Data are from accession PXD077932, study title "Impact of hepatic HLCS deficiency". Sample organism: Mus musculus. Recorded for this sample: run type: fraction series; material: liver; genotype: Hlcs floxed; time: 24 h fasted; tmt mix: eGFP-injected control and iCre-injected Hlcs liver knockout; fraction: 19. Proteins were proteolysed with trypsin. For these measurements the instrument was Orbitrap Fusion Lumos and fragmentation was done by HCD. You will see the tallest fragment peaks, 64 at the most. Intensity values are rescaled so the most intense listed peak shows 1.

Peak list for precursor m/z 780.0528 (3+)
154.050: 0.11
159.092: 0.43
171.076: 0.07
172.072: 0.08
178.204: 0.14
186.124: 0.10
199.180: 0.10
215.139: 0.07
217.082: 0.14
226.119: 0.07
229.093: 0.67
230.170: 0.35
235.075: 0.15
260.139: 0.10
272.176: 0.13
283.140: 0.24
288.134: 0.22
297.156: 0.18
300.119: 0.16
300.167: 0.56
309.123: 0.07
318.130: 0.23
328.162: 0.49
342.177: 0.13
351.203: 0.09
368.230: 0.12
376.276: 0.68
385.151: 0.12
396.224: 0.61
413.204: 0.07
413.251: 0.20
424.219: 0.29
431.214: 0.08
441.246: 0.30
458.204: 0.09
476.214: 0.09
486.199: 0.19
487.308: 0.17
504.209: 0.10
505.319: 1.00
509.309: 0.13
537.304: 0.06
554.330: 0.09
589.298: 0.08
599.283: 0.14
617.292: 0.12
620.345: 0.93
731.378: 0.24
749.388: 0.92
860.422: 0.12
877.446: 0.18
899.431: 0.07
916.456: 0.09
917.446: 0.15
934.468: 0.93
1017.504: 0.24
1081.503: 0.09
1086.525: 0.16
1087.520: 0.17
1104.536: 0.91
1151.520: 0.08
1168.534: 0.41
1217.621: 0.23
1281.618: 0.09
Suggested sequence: GGNVLITDTWISM[Oxidation]GQEDEK[TMT6plex] [0.99]
PTMs: oxidation on M13 and a TMT 6/10/11-plex tag on K19; Elemental formula: C97[13C]4H161N24[15N]O36S; Matched intensity: 77%; Protein: Ornithine transcarbamylase, mitochondrial (Otc, P11725); Protein positions: 256-274; Measured neutral mass: 2337.137 Da; Residues the ladder does not order: G1-N3, T7-W10
Marked peaks: 505.319 [y2], 934.468 [y6], 620.345 [y3], 749.388 [y4], 1104.536 [y8-CH4SO], 376.276 [y1], 229.093 [b3], 300.167 [a4], 328.162 [b4], 159.092 [imm. W], 1168.534 [y8], 230.170 [tag ion], 441.246 [b5], 424.219 [b5-NH3], 1017.504 [y7-CH4SO], 731.378 [y4-H2O], 318.130 [int(TDT)], 1217.621 [y9-CH4SO], 288.134 [int(TW)], 413.251 [a5], 877.446 [y5], 487.308 [y2-H2O], 300.119 [int(TDT-H2O)], 235.075 [int(SM[Oxidation])], 917.446 [y6-NH3], 217.082 [int(TD)], 860.422 [y5-NH3], 260.139 [int(TW-CO)], 504.209 [int(TDTW)], 1081.503 [y7], 1281.618 [y9], 916.456 [y6-H2O], 554.330 [b6], 431.214 [int(ITDT)], 172.072 [int(GN)], 215.139 [int(IT)], 537.304 [b6-NH3]